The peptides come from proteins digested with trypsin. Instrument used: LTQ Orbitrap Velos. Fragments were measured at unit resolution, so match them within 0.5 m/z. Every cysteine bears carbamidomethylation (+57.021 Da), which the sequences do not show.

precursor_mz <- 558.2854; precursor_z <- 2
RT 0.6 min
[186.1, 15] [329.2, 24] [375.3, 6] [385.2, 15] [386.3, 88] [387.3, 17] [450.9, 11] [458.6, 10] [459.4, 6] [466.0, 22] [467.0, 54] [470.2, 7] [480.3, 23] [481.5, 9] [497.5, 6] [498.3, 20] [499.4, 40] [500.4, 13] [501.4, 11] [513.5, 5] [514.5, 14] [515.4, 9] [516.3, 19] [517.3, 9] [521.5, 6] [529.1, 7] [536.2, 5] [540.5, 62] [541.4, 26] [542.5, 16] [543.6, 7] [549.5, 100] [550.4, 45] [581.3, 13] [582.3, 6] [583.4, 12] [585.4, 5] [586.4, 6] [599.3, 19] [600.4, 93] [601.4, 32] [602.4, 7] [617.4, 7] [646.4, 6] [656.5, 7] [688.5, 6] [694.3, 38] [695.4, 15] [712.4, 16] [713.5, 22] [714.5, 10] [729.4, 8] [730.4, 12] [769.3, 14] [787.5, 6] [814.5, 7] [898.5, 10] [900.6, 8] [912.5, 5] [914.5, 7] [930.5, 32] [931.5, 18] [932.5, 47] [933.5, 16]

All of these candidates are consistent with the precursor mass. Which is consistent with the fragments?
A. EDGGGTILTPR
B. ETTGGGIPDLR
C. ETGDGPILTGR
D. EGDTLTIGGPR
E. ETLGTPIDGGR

Final answer: D, EGDTLTIGGPR. Tally of matched b and y ions: 3 for A, 2 for B, 2 for C, 10 for D and 4 for E.

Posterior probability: 0.99
What each peak is: 329.2 -> y3; 375.3 -> a4; 385.2 -> b4-H2O; 386.3 -> y4; 387.3 -> y4 M+1; 498.3 -> b5-H2O; 499.4 -> y5; 500.4 -> y5 M+1; 516.3 -> b5; 517.3 -> b5 M+1; 549.5 -> p-H2O 2+; 583.4 -> y6-NH3; 599.3 -> b6-H2O; 600.4 -> y6; 601.4 -> y6 M+1; 617.4 -> b6; 712.4 -> b7-H2O; 713.5 -> y7; 714.5 -> y7 M+1; 730.4 -> b7; 769.3 -> b8-H2O; 787.5 -> b8; 814.5 -> y8; 912.5 -> y9-NH3